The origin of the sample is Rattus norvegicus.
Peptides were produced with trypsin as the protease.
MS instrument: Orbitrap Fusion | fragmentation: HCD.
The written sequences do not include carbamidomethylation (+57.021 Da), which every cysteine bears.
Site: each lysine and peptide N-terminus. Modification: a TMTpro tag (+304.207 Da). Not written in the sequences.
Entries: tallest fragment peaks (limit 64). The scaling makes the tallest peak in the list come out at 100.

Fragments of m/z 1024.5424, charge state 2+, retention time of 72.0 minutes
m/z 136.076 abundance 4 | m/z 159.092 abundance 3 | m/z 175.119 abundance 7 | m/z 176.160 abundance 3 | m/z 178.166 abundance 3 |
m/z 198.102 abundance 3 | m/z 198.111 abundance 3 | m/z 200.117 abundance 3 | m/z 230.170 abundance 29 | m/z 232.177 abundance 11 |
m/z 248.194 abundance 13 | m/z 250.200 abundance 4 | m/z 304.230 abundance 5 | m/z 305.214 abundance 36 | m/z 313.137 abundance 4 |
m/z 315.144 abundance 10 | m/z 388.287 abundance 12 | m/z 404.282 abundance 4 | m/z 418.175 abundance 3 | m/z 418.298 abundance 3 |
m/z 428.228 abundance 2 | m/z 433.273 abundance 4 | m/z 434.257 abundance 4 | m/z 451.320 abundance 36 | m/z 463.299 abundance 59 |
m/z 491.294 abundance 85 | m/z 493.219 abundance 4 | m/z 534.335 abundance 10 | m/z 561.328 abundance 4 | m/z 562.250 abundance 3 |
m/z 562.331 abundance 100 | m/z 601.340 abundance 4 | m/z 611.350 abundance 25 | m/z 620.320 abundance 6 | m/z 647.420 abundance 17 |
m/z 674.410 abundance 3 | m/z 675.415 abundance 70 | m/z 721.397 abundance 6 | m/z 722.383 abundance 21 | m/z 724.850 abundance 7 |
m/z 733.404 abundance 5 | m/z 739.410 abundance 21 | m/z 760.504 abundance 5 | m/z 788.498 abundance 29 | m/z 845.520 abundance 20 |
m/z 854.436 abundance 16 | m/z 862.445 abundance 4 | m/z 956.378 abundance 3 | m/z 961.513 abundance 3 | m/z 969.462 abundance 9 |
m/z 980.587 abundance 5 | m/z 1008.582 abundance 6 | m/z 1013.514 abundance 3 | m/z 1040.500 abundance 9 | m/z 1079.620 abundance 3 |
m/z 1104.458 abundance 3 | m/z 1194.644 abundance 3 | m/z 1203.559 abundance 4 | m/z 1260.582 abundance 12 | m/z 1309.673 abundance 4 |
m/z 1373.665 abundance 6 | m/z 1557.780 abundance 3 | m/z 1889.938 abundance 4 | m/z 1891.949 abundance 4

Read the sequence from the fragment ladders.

The precursor is at m/z 1024.5424, its charge is 2+, and its neutral mass is 2047.070 Da.

y ions in order from the C-terminus, measured from water plus a proton (19.018):
y1 451.320: +432.302 = K(+304.21)
y2 611.350: +160.030 = C(+57.02)
y3 739.410: +128.060 = Q
y4 854.436: +115.026 = D
y5 969.462: +115.026 = D
y6 1040.500: +71.038 = A
y7 1203.559: +163.059 = Y
y8 1260.582: +57.023 = G
y9 1373.665: +113.083 = L/I
y11 1557.780: +184.115 = possibly A + L/I
MH+ - last y ion: 490.30 = W with the terminal +304.21

b ions, from the N-terminus, starting at a proton (1.007):
b1 491.294: +490.287 = W with the terminal +304.21
b2 562.331: +71.037 = A
b3 675.415: +113.084 = L/I
b4 788.498: +113.083 = L/I
b5 845.520: +57.022 = G
b6 1008.582: +163.062 = Y
b7 1079.620: +71.038 = A
b8 1194.644: +115.024 = D
b9 1309.673: +115.029 = D
What remains between the final b ion and the whole peptide (MH+, less water)? 720.39 = a stretch of undetermined residues

The peptide in the match is WALLGYADDQCK, at 2047.069 Da by calculation. The ladders do not distinguish L from I.

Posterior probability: 99%
Identified fragments:
562.331,b2
491.294,b1
675.415,b3
463.299,a1
451.320,y1
305.214,intact tag
788.498,b4
611.350,y2
739.410,y3
722.383,y3-NH3
845.520,b5
647.420,a3
854.436,y4
1260.582,y8
534.335,a2
969.462,y5
1040.500,y6
1008.582,b6
1373.665,y9
721.397,y3-H2O
980.587,a6
760.504,a4
1309.673,b9
136.076,imm Y
1203.559,y7
159.092,imm W
1557.780,y11
1194.644,b8
1079.620,b7